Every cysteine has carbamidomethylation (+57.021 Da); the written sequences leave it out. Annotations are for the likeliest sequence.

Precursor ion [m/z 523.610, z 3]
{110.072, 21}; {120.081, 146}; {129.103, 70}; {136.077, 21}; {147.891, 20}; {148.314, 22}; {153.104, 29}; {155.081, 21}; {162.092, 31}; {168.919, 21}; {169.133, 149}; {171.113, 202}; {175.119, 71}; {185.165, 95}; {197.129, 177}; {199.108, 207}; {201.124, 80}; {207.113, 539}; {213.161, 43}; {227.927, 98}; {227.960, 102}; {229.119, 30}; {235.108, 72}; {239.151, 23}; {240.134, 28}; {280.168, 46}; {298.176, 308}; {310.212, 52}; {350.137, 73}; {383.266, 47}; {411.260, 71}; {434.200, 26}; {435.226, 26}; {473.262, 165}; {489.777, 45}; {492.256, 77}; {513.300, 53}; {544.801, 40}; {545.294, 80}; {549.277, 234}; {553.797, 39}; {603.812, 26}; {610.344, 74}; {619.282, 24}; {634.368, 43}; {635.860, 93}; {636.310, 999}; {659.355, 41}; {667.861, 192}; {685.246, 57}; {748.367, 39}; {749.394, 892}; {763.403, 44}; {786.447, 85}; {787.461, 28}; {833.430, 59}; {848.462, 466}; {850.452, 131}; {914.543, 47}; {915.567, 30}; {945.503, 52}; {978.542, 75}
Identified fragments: 634.368 = y5, 763.403 = y6 +E, 850.452 = y7 +S, 978.542 = y8 +K, 489.777 = y8^2, 553.797 = y9^2 +Q, 610.344 = y10^2 +L, 667.861 = y11^2 +D, 235.108 = b2 +SF, 350.137 = b3 +D, 129.103 = y1-H2O, 786.447 = y7-CH4SO, 833.430 = y7-NH3, 914.543 = y8-CH4SO, 544.801 = y9-H2O^2, 545.294 = y9-NH3^2, 635.860 = y11-CH4SO^2, 659.355 = y11-NH3^2, 207.113 = a2, 120.081 = Imm-F
Sequences that fit:
- SFDLQKSEAM[Oxidation]LRK [confident]
Molecular formula: C67H113N19O22S
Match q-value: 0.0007
Observed mass: 1567.808 Da
Order not shown by the fragments: S1-F2, A9-K13

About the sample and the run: Organisms in this study: Mus musculus and Heterocephalus glaber. Conditions of this sample: extract: in-gel tryptic digest. The digestion used trypsin. The measurements used Orbitrap Exploris 480 as the mass spectrometer and HCD for fragmentation.